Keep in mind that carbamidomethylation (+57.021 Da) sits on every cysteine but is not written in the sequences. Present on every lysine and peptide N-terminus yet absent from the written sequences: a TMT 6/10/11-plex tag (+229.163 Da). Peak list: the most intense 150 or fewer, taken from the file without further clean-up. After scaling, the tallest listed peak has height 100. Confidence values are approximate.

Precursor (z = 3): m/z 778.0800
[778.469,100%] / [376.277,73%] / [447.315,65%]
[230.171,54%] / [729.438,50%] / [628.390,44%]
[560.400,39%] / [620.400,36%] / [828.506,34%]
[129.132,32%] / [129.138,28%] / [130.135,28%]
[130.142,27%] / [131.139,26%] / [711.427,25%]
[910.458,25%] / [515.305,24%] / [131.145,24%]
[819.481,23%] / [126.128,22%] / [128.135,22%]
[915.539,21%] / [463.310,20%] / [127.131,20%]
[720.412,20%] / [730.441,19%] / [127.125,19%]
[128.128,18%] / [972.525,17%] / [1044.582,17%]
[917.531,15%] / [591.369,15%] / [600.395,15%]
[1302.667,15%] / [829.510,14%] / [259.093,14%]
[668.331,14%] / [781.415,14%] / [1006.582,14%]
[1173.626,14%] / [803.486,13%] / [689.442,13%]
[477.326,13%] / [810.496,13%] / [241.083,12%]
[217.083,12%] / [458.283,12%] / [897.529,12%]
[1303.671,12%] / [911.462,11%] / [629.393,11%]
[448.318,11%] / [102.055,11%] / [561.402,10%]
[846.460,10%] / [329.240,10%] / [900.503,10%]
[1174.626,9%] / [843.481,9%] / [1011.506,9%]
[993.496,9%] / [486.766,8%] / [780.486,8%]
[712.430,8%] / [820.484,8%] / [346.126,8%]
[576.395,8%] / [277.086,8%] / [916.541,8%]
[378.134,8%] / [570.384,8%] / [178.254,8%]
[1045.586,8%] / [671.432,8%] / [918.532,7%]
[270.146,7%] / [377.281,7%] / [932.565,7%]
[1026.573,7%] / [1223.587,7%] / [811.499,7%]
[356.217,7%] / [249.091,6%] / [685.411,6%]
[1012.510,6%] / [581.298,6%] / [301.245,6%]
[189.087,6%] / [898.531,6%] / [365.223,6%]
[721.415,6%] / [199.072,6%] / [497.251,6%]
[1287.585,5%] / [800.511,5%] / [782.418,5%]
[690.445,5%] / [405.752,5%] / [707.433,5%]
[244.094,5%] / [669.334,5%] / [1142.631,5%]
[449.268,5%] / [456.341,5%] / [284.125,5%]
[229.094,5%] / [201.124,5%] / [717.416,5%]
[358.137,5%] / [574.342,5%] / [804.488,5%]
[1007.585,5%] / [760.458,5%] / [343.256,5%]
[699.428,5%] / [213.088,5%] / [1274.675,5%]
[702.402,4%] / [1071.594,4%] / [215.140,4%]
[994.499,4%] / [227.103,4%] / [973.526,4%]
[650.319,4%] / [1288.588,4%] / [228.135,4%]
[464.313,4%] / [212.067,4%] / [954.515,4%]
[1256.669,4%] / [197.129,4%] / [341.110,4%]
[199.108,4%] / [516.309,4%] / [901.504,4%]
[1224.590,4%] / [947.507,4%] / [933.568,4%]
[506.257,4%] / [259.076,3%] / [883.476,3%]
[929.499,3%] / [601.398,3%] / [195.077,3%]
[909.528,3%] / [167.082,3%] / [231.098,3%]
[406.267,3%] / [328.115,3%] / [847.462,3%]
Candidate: GFM(ox)SLETM(ox)ELIVEQSK (confidence 99%)
Modifications: oxidation on M3 and oxidation on M8
Formula: C96[13C]8H172N20[15N]2O33S2
Mass error: +3.2 ppm
Matched intensity: 40%
From protein: Radical SAM domain protein (Dhaf_4172, B8FTT8)
Residues: 61-76
Assignments: y1 (376.277), cleaved tag (230.171), reporter (129.132), reporter (129.138), reporter (130.135), reporter (130.142), reporter (131.139), b6 (910.458), reporter (131.145), y5 (819.481), reporter (126.128), reporter (128.135), y6-NH3 (915.539), y2 (463.310), reporter (127.131), y4 (720.412), reporter (127.125), reporter (128.128), y3 (591.369), b4 (668.331), b5 (781.415), b6 iso1 (911.462), imm(E) (102.055), b6-CH4SO (846.460), b7 (1011.506), b7-H2O (993.496), y5 iso1 (820.484), y6-NH3 iso1 (916.541), ETM(ox) internal (378.134), y1 iso1 (377.281), y6 (932.565), b9-CH4SO (1223.587), ELI internal (356.217), b7 iso1 (1012.510), b3 (581.298), y4 iso1 (721.415), b9 (1287.585), b5 iso1 (782.418), b4 iso1 (669.334), b5-CH4SO (717.416), y3-NH3 (574.342), y4-H2O (702.402), b7-H2O iso1 (994.499), b4-H2O (650.319), b9 iso1 (1288.588), y2 iso1 (464.313), b9-CH4SO iso1 (1224.590), b7-CH4SO (947.507), y6 iso1 (933.568), a2 (406.267), b6-CH4SO iso1 (847.462)
Probable co-eluting peptide: VEGITVSEEELNNELAK, charge 3, m/z 778.10; its peaks: y2 (447.315), b2 (458.283), b3 (515.305), y3 (560.400), b4 (628.390), y4 (689.442), b5 (729.438), y5 (803.486), b6 (828.506), y6 (917.531), b8 (1044.582), b9 (1173.626), b10 (1302.667)

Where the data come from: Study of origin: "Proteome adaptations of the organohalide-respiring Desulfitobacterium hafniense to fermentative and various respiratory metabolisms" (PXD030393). Material from Desulfitobacterium hafniense DCB-2 was analysed. Conditions of this sample: strain: DCB-2; material: cells; extract: OFF-Gel peptide fraction; fraction: 01. Proteins were proteolysed with trypsin. Run on Orbitrap Fusion Lumos, fragmented with HCD.